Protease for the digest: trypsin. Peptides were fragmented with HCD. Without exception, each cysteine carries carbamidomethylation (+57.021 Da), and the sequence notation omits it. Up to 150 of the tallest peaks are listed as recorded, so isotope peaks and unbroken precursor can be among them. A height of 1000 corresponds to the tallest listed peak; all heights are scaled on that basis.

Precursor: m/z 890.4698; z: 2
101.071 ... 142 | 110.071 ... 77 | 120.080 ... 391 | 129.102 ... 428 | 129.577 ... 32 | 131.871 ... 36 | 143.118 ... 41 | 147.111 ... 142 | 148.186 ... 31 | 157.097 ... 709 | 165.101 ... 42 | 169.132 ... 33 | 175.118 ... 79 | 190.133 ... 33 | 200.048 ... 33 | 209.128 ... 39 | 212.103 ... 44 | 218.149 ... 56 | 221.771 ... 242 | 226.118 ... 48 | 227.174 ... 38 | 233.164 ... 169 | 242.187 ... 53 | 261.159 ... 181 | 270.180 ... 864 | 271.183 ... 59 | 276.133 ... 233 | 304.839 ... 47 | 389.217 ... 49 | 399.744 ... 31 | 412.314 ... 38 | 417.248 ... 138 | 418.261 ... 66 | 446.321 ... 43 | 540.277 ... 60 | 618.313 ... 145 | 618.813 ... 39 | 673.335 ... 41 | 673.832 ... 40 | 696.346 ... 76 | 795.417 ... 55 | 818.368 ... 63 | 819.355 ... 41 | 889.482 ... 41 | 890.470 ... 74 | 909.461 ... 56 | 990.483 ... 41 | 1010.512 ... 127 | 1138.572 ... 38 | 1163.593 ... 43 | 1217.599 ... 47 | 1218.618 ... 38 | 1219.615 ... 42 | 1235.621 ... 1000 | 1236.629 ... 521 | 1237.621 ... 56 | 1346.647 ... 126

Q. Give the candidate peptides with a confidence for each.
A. {"[Carbamyl]-ILFQPQTNVYDSLAK": 0.99}

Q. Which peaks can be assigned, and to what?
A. 1235.621 [y11]; 270.180 [b2]; 157.097 [b1]; 1236.629 [y11 isotope]; 129.102 [a1]; 120.080 [imm F]; 276.133 [internal-FQ]; 261.159 [internal-LF]; 233.164 [internal-LF-CO]; 618.313 [y11 2+]; 101.071 [imm Q]; 147.111 [y1]; 417.248 [b3]; 1010.512 [y9]; 1346.647 [y12-NH3]; 696.346 [y6]; 418.261 [y4]; 540.277 [internal-PQTNV]; 271.183 [b2 isotope]; 909.461 [y8]; 218.149 [y2]; 795.417 [y7]; 242.187 [a2]; 389.217 [internal-LFQ]; 226.118 [internal-QP]; 1217.599 [y11-H2O]; 673.335 [y12-H2O 2+]; 673.832 [y12-H2O 2+ isotope]; 618.813 [y11 2+ isotope]; 1138.572 [y10]